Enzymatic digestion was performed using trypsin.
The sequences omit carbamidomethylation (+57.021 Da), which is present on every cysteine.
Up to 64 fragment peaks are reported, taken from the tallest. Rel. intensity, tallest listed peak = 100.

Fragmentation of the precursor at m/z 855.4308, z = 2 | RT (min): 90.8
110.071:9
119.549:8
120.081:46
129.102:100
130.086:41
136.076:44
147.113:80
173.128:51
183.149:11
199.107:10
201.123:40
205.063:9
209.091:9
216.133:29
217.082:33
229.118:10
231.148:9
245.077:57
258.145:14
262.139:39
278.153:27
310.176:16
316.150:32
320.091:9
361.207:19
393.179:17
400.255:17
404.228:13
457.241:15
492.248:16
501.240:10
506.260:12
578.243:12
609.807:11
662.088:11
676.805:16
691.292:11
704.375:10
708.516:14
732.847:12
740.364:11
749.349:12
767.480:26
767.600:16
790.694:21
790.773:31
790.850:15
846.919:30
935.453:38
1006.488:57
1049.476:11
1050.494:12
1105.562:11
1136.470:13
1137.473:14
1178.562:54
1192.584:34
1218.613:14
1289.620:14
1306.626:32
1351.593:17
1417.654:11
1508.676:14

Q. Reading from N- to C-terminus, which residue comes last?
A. It is lysine (K).

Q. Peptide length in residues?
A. Peptide length = 15 residues.

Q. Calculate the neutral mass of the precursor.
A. It comes to 1708.847 Da, via (m/z − 1.00728) × 2.

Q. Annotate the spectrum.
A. y1+ = 147.113, y2+ = 262.139, y3+ = 361.207, y4+ = 492.248, y6+ = 749.349, y8+ = 935.453, y9+ = 1006.488, y10+ = 1105.562, y11+ = 1192.584, y12+ = 1306.626, b3+ = 404.228, b6+ = 704.375, b11+ = 1218.613, b11++ = 609.807, y1-H2O+ = 129.102, y1-NH3+ = 130.086, y13-NH3+ = 1417.654, b4-NH3+ = 501.240, precursor-NH3++ = 846.919, internal SVA = 258.145, F immonium = 120.081

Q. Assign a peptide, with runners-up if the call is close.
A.
1. KFQNSVASVQEMVDK (very high, 99%)

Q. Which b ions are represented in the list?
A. b3, b6 and b11.

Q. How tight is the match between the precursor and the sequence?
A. The calculated value is m/z 855.4300, and the resulting error is +1.0 ppm.

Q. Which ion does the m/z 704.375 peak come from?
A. m/z: 704.375 | Ion: b6+ | Description: the first 6 residues (KFQNSV), charge 1+

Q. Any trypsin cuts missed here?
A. After K1; 1 in total.